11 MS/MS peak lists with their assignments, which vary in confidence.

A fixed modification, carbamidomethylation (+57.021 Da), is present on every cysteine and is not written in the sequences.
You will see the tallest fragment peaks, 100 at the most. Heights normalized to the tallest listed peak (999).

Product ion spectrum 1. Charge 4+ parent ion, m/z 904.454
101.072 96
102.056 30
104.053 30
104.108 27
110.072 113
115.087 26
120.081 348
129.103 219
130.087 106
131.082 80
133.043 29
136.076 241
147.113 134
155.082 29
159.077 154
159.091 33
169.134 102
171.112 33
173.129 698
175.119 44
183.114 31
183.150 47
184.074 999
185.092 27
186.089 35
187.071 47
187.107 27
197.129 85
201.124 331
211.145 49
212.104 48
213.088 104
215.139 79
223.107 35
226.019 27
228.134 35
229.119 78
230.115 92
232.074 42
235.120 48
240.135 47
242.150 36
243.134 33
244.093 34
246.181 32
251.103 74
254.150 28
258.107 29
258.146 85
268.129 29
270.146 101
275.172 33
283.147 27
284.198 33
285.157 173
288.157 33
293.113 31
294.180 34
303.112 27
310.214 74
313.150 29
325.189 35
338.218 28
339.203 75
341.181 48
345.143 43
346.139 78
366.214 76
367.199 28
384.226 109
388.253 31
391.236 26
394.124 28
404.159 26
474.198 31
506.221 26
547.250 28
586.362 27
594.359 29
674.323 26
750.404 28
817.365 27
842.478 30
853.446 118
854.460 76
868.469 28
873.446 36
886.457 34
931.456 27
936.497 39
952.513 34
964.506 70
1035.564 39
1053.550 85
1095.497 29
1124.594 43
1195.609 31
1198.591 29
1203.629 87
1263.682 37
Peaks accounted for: 147.11 y1 +K, 391.24 y3 +ML, 853.45 y7, 952.51 y8 +V, 1053.55 y9 +T, 1124.59 y10 +A, 186.09 b2 +QG, 285.16 b3 +V, 384.23 b4 +V, 594.36 b6 +PL, 842.48 b8 +TF, 129.10 y1-H2O, 130.09 y1-NH3, 1035.56 y9-H2O, 268.13 b3-NH3, 366.21 b4-H2O, 367.20 b4-NH3, 101.07 a1, 240.14 int. TVG-H2O, 244.09 int. DAG, 258.15 int. TVG, 310.21 int. VPL, 394.12 int. DYD, 102.06 immonium E, 104.05 immonium M, 120.08 immonium F, 136.08 immonium Y
Peptide call: QGVVPLTFANEQDYDLIDAGDEVATVGLYEMLK as its M+1 isotope - 80%; alternatively QGVVPLTFAN[+0.9840]EQDYDLIDAGDEVATVGLYEMLK - 10%
The 1 Da shift has two readings: isotope or deamidation.

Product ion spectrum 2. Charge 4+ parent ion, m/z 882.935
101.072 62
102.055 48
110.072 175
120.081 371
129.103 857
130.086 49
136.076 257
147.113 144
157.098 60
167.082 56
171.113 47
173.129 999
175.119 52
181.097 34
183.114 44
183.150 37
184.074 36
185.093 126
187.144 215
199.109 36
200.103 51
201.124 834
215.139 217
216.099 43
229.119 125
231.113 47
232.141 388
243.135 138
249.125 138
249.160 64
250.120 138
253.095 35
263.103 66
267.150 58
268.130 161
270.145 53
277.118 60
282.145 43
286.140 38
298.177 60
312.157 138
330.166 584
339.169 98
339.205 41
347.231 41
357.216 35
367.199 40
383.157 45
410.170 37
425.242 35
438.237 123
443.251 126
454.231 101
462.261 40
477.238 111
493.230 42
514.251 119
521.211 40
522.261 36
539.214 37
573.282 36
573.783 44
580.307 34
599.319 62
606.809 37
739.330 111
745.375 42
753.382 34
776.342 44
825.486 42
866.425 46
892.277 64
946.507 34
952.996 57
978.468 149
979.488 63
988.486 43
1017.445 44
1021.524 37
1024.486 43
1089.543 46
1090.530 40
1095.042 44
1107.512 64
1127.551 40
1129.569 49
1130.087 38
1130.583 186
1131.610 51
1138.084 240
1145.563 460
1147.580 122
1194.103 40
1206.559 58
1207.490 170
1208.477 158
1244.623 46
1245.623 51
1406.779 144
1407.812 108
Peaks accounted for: 147.11 y1 +K, 347.23 y3 +LS, 462.26 y4 +D, 599.32 y5 +H, 1145.56 y10, 573.28 y10++, 1244.62 y11 +V, 953.00 y18++, 1089.54 y21++ +TTA, 1138.08 y22++ +P, 201.12 b2 +TV, 330.17 b3 +E, 477.24 b4 +F, 739.33 b6 +FD, 1127.55 b32+++, 129.10 y1-H2O, 130.09 y1-NH3, 979.49 y19-H2O++, 1129.57 y22-NH3++, 1194.10 y23-NH3++, 183.11 b2-H2O, 312.16 b3-H2O, 173.13 a2, 157.10 int. PS-CO, 167.08 int. PS-H2O, 171.11 int. PT-CO, 181.10 int. PT-H2O, 185.09 int. PS, 199.11 int. PT, 229.12 int. VE, 249.13 int. EF-CO, 253.10 int. HD, 263.10 int. FD, 268.13 int. PST-H2O, 270.15 int. PAT, 277.12 int. EF, 286.14 int. PST, 410.17 int. FFD, 514.25 int. PSTVE, 539.21 int. EFFD, 102.06 immonium E, 110.07 immonium H, 120.08 immonium F, 136.08 immonium Y, 573.78 y10++ 13C, 1245.62 y11 13C
Peptide call: TVEFFDPSTVEPTTATTATGTKVPATYNHDLSK as its M+2 isotope - 90%

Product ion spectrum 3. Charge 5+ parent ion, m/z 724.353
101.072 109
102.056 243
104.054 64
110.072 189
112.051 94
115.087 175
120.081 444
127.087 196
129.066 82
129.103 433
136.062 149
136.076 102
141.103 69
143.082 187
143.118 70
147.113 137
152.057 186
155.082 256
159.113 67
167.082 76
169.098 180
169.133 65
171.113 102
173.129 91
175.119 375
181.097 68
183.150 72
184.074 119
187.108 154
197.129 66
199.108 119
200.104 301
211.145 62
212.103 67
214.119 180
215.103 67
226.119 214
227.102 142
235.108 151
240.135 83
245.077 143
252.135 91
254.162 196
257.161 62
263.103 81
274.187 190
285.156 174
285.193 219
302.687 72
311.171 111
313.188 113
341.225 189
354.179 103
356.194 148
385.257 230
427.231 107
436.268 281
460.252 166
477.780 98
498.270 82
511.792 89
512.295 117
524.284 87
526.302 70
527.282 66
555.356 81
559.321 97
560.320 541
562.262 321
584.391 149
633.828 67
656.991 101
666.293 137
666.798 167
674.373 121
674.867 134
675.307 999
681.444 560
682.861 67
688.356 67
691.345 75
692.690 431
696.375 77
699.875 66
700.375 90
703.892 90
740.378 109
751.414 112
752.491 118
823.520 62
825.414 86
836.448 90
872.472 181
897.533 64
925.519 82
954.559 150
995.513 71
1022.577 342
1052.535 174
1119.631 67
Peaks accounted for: 175.12 y1 +R, 584.39 y5, 681.44 y6 +P, 341.23 y6++, 823.52 y8 +AA, 129.07 b2 +AG, 200.10 b3 +A, 313.19 b4 +I, 682.86 y13-H3PO4++, 740.38 y14-H3PO4++, 101.07 a2, 285.19 a4, 102.06 immonium E, 120.08 immonium F
Peptide call: AGAIPQQGLINPTATDFEDVDVS[+79.9663]EDEAAPPAIKR as its M+2 isotope - 80%

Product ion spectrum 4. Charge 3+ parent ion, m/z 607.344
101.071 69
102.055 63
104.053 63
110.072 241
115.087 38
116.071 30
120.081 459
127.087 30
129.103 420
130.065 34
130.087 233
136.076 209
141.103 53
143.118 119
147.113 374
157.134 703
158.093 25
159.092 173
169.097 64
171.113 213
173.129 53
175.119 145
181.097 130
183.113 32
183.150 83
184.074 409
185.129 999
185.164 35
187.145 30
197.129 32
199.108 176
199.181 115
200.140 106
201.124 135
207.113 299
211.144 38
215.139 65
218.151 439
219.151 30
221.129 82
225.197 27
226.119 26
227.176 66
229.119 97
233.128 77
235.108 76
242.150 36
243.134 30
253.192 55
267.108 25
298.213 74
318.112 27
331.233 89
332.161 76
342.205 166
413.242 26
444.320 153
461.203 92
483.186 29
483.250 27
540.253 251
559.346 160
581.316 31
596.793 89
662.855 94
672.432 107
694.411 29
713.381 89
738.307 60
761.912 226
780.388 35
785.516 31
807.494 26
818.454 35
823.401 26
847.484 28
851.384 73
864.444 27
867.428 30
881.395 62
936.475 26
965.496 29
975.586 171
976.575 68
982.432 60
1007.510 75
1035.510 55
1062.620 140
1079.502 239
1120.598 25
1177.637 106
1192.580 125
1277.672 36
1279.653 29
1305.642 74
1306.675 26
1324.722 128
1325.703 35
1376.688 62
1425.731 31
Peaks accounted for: none made
Peptide call: no confident match

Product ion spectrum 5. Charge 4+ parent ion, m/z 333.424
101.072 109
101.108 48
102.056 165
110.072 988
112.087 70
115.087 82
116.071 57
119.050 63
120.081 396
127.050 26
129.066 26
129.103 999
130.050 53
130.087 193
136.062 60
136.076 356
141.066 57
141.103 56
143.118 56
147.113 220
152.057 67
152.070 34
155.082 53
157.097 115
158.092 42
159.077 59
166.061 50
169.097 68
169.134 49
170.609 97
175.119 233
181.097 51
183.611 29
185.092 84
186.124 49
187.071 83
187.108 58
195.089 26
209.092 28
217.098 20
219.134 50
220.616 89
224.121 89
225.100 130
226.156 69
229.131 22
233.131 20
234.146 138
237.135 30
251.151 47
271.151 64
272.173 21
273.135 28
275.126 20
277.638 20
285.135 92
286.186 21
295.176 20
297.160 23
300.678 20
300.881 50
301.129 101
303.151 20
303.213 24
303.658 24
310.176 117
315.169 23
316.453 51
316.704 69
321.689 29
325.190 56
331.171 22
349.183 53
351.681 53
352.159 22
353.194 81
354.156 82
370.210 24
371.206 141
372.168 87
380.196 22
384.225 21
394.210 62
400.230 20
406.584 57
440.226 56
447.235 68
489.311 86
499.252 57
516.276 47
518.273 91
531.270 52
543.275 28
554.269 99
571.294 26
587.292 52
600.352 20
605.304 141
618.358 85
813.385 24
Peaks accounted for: 147.11 y1 +K, 234.15 y2 +S, 371.21 y3 +H, 518.27 y4 +F, 605.30 y5 +S, 303.15 y5++, 351.68 y6++ +P, 185.09 b2 +SP, 157.10 b3++ +K, 370.21 b4 +G, 499.25 b5 +E, 129.10 y1-H2O, 130.09 y1-NH3, 353.19 y3-H2O, 587.29 y5-H2O, 813.39 y7-NH3, 295.18 b3-H2O, 315.17 int. KGE, 354.16 int. SFH-H2O, 372.17 int. SFH, 101.07 immonium Q, 101.11 immonium K, 102.06 immonium E, 110.07 immonium H, 120.08 immonium F
Peptide call: SPKGEQPSFHSK as its M+2 isotope - 99%

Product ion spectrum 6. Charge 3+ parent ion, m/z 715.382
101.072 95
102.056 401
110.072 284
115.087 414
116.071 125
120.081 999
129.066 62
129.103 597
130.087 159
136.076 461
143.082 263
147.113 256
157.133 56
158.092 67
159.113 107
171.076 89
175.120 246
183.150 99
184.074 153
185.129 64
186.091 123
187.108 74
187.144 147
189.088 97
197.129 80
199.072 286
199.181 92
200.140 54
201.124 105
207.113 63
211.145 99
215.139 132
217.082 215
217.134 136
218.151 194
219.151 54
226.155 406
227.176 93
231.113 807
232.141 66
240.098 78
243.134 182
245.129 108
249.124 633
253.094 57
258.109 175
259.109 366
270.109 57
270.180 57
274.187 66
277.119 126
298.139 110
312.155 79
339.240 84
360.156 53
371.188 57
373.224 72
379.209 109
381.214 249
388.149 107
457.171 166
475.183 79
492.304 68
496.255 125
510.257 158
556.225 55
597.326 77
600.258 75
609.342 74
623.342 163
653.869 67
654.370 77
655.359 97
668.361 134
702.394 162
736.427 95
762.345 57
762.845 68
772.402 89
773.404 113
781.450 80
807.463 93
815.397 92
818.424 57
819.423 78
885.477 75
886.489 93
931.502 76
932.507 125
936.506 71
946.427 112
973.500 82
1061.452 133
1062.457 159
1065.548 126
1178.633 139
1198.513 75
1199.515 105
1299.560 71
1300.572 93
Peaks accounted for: 147.11 y1 +K, 218.15 y2 +A, 381.21 y3 +Y, 510.26 y4 +E, 623.34 y5 +L, 736.43 y6 +L, 807.46 y7 +A, 936.51 y8 +E, 1065.55 y9 +E, 1178.63 y10 +L, 653.87 y11++ +K, 702.39 y12++ +P, 277.12 b2 +EF, 129.10 y1-H2O, 130.09 y1-NH3, 200.14 y2-H2O, 201.12 y2-NH3, 259.11 b2-H2O, 388.15 b3-H2O, 475.18 b4-H2O, 102.06 a1, 249.12 a2, 339.24 int. PKL, 373.22 int. FPK, 597.33 int. PKLEE, 668.36 int. PKLEEA, 120.08 immonium F, 136.08 immonium Y, 654.37 y11++ 13C
Peptide call: EFESVFPKLEEALLEYAK as its M+2 isotope - 90%

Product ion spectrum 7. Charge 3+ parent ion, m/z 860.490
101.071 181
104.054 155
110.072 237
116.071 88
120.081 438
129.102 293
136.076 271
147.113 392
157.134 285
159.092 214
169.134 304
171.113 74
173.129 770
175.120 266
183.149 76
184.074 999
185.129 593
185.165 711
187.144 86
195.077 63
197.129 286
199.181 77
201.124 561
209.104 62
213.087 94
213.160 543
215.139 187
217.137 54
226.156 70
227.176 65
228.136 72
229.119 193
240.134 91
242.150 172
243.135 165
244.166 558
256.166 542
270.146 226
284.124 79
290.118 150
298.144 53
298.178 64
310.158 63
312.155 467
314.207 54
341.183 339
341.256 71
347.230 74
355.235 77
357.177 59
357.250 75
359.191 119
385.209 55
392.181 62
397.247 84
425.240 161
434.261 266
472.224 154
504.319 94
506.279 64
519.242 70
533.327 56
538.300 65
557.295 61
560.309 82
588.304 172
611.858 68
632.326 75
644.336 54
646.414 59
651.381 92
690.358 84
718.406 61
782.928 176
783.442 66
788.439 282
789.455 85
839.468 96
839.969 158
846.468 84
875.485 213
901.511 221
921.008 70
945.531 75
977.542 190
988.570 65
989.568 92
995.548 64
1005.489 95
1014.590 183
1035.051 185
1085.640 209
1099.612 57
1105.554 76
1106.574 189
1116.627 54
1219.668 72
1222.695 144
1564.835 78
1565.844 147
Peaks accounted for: 175.12 y1 +R, 538.30 y4 +LYS, 651.38 y5 +L, 788.44 y6 +H, 1085.64 y9 +AIL, 1222.70 y10 +H, 611.86 y10++, 921.01 y16++, 977.54 y17++ +L, 1035.05 y18++ +D, 213.16 b2 +VL, 314.21 b3 +T, 901.51 b8, 1014.59 b9 +I, 1564.84 b15, 782.93 b15++, 839.47 b16++ +I, 185.17 a2, 228.14 int. IGG, 298.18 int. TPV, 312.16 int. PVD, 392.18 int. DLY, 425.24 int. PVDL, 588.30 int. PVDLY, 110.07 immonium H, 136.08 immonium Y, 839.97 b16++ 13C, 1565.84 b15 13C
Peptide call: VLTPVDLYIGGVEHAILHLLYSR as its M+1 isotope - 99%

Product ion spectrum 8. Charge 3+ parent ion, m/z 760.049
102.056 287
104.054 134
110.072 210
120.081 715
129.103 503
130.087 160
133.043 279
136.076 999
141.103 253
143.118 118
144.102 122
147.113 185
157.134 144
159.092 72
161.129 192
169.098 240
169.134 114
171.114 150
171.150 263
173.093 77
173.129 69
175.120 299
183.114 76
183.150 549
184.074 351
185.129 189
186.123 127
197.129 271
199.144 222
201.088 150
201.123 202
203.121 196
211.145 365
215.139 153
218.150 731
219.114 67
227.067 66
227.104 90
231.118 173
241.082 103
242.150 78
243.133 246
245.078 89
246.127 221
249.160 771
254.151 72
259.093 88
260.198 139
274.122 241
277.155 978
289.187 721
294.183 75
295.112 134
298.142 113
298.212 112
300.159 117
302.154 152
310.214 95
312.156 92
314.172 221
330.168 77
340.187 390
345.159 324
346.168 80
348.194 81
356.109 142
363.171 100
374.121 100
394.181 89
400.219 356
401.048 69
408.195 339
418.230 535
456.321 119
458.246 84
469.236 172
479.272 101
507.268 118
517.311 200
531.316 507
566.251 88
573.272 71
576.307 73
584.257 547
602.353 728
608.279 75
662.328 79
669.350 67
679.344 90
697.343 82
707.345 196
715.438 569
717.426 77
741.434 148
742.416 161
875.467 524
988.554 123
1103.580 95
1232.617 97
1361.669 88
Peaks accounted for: none made
Peptide call: unknown

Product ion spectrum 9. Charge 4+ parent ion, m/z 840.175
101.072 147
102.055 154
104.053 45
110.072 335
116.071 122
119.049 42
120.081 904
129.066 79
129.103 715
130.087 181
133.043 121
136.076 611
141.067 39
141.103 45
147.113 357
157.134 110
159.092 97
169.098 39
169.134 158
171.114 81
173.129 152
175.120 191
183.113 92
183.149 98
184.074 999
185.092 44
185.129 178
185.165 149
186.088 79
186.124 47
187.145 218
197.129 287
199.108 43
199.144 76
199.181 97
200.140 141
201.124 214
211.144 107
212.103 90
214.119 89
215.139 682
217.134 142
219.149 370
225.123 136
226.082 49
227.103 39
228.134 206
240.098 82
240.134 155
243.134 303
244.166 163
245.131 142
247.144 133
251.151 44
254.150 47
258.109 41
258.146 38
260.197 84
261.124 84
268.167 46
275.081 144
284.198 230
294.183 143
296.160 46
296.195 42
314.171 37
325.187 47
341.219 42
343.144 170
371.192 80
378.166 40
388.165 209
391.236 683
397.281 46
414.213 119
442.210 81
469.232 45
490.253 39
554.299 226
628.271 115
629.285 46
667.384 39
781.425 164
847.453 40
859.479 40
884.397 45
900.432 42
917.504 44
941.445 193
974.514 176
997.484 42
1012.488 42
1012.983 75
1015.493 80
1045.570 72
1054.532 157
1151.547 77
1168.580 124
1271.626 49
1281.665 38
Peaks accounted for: none made
Peptide call: no peptide assigned

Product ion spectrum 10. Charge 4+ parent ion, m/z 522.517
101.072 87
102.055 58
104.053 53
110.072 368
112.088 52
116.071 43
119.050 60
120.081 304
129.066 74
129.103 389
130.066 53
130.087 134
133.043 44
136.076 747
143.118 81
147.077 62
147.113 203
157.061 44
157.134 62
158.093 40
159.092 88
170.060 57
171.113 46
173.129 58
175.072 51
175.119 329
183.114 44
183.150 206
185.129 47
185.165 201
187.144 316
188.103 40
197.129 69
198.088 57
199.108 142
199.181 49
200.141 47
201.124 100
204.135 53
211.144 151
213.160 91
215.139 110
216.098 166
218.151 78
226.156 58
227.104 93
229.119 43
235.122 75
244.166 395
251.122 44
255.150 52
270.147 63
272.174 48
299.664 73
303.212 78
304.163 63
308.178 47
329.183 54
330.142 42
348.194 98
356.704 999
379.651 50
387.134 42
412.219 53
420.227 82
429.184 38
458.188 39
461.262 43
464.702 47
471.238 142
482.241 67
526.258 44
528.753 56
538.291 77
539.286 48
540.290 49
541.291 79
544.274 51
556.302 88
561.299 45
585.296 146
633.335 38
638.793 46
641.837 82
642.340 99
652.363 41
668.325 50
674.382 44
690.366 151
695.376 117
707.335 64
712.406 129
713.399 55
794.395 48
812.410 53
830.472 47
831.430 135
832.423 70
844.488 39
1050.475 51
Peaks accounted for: 175.12 y1 +R, 308.18 y4++ +HFR, 712.41 y5 +P, 356.70 y5++, 471.24 y7++ +ND, 528.75 y8++ +D, 585.30 y9++ +I, 641.84 y10++ +L, 690.37 y11++ +P, 215.14 b2 +TL, 329.18 b3 +N, 544.27 b5 +TN, 707.34 b6 +Y, 158.09 y1-NH3, 461.26 y3-NH3, 299.66 y4-NH3++, 695.38 y5-NH3, 348.19 y5-NH3++, 197.13 b2-H2O, 412.22 b4-H2O, 526.26 b5-H2O, 187.14 a2, 183.15 int. PL-CO, 188.10 int. NT-CO, 198.09 int. NT-H2O, 201.12 int. ID-CO, 211.14 int. PL, 216.10 int. NT, 229.12 int. ID, 330.14 int. NTN, 458.19 int. IDND, 538.29 int. PHFR, 668.33 int. PLIDND, 110.07 immonium H, 112.09 immonium R-NH3, 120.08 immonium F, 136.08 immonium Y, 642.34 y10++ 13C
Peptide call: TLNTNYPLIDNDPHFRR as its M+1 isotope - 99%

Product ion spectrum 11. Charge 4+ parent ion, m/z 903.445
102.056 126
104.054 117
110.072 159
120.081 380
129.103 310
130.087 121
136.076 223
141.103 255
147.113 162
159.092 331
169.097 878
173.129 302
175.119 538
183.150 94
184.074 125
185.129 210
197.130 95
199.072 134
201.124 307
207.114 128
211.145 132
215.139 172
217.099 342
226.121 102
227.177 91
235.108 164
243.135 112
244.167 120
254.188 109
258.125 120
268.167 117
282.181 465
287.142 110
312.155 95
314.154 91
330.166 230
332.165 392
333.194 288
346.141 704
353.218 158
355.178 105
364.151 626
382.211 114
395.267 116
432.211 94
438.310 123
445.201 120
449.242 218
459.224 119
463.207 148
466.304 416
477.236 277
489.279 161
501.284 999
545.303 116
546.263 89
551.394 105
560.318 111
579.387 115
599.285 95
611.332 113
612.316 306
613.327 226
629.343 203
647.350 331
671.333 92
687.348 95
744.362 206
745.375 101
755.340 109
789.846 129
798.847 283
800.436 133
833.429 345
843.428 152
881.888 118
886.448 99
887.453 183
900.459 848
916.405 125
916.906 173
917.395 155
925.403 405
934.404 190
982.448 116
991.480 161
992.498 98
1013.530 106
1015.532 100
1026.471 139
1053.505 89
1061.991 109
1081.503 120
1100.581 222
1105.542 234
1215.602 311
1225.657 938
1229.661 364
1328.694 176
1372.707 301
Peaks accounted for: 175.12 y1 +R, 489.28 y5, 560.32 y6 +A, 647.35 y7 +S, 833.43 y8 +W, 1105.54 y11 +NSA, 1372.71 y14 +PAV, 1215.60 y25++, 258.13 b2 +AW, 671.33 b5 +YHL, 1081.50 b8 +CIH, 755.34 b12++, 798.85 b13++ +S, 934.40 b16++ +PSS, 1026.47 b18++ +LA, 1061.99 b19++ +A, 629.34 y7-H2O, 886.45 y9-H2O, 789.85 b13-H2O++, 881.89 b15-H2O++, 925.40 b16-H2O++, 1053.51 a8, 268.17 int. PAV, 282.18 int. ALP, 353.22 int. AALP, 382.21 int. PAVN, 110.07 immonium H, 136.08 immonium Y, 159.09 immonium W, 887.45 y9-H2O 13C
Peptide call: AWYHLCIHPTDDSPSSLAALPAVNSAWSAGAVSR as its M+3 isotope - 99%

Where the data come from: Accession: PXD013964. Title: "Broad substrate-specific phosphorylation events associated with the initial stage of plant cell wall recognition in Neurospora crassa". The sample was taken from Neurospora crassa. The protease used was trypsin. The data come from Q Exactive.